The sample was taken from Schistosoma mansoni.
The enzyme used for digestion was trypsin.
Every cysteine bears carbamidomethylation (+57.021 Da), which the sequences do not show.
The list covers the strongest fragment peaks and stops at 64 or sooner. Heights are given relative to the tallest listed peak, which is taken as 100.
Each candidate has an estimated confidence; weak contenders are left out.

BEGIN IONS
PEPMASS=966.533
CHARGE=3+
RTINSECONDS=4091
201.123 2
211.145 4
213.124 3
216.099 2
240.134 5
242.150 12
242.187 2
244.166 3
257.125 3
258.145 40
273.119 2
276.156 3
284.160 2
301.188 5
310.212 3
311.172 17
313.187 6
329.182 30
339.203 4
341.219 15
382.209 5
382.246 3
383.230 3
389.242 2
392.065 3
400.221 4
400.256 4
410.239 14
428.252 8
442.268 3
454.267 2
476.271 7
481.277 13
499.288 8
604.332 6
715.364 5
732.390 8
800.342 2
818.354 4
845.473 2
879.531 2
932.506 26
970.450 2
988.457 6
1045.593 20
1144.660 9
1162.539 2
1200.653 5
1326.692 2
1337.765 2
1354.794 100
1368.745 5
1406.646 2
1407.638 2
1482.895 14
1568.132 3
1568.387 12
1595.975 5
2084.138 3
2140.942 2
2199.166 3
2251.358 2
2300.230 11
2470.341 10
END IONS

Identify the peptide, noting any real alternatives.
SVAAVAVTDSEGSQLKPLVISIQQSIEK
How sure: 99%

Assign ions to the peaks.
* 1354.794 = y12
* 258.145 = b3
* 329.182 = b4
* 932.506 = y8
* 1045.593 = y9
* 311.172 = b4-H2O
* 341.219 = int(VAAV)
* 410.239 = b5-H2O
* 1482.895 = y13
* 481.277 = b6-H2O
* 242.150 = int(QL)
* 2300.230 = y21
* 2470.341 = y23
* 1144.660 = y10
* 428.252 = b5
* 732.390 = y6
* 499.288 = b6
* 476.271 = y4
* 313.187 = int(AAVA)
* 604.332 = y5
* 1595.975 = y14
* 240.134 = b3-H2O
* 715.364 = y6-NH3
* 301.188 = a4
* 211.145 = int(PL)
* 400.256 = a5
* 276.156 = y2
* 310.212 = int(PLV)
* 257.125 = int(QQ)
* 442.268 = int(ISIQ)
* 1337.765 = y12-NH3
* 389.242 = y3
* 216.099 = int(SQ)
* 273.119 = int(GSQ)
* 845.473 = y7
* 201.123 = int(VT)
* 242.187 = int(LK)

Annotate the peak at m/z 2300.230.
m/z: 2300.230 | Ion: y21 | Description: the last 21 residues (TDSEGSQLKPLVISIQQSIEK), charge 1+

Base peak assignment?
m/z 1354.794 is labelled y12, which refers to the last 12 residues (PLVISIQQSIEK), charge 1+.

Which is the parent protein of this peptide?
Ribonucloprotein (G4LXZ2), residues 97 to 124.